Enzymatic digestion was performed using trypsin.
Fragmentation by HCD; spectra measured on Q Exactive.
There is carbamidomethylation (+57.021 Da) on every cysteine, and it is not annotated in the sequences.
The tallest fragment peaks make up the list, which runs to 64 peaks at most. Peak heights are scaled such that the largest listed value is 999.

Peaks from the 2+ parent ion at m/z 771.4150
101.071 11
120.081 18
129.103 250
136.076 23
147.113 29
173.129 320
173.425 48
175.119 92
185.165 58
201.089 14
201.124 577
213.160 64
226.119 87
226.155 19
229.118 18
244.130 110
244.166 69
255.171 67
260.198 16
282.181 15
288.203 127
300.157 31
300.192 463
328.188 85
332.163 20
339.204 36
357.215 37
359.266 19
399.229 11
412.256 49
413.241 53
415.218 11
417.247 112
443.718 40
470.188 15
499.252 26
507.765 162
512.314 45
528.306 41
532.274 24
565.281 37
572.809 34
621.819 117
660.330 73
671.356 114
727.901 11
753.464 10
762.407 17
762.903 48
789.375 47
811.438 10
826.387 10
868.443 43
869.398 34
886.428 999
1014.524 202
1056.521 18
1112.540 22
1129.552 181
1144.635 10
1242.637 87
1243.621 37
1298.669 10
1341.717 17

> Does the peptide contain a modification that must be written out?
No, none to report.

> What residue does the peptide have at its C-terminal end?
Arginine, written R.

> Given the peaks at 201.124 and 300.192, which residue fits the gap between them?
Subtraction gives 99.068, which matches the residue mass of valine (V) (99.068).

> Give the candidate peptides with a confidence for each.
* SLVLDKPEQDELR (almost certain, 99%)

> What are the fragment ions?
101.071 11 Imm-Q
120.081 18 unassigned
129.103 250 unassigned
136.076 23 unassigned
147.113 29 unassigned
173.129 320 a2
173.425 48 unassigned
175.119 92 y1
185.165 58 internal LV-CO
201.089 14 unassigned
201.124 577 b2
213.160 64 internal LV
226.119 87 unassigned
226.155 19 internal KP
229.118 18 internal LD
244.130 110 internal DK
244.166 69 unassigned
255.171 67 unassigned
260.198 16 unassigned
282.181 15 b3-H2O
288.203 127 y2
300.157 31 unassigned
300.192 463 b3
328.188 85 internal VLD
332.163 20 unassigned
339.204 36 unassigned
357.215 37 internal LDK
359.266 19 unassigned
399.229 11 unassigned
412.256 49 unassigned
413.241 53 unassigned
415.218 11 unassigned
417.247 112 y3
443.718 40 y7²⁺
470.188 15 internal PEQD
499.252 26 y8-NH3²⁺
507.765 162 y8²⁺
512.314 45 unassigned
528.306 41 b5
532.274 24 y4
565.281 37 y9²⁺
572.809 34 unassigned
621.819 117 y10²⁺
660.330 73 y5
671.356 114 y11²⁺
727.901 11 y12²⁺
753.464 10 unassigned
762.407 17 precursor-H2O²⁺
762.903 48 precursor-NH3²⁺
789.375 47 y6
811.438 10 unassigned
826.387 10 unassigned
868.443 43 unassigned
869.398 34 y7-NH3
886.428 999 y7
1014.524 202 y8
1056.521 18 unassigned
1112.540 22 unassigned
1129.552 181 y9
1144.635 10 unassigned
1242.637 87 y10
1243.621 37 unassigned
1298.669 10 unassigned
1341.717 17 y11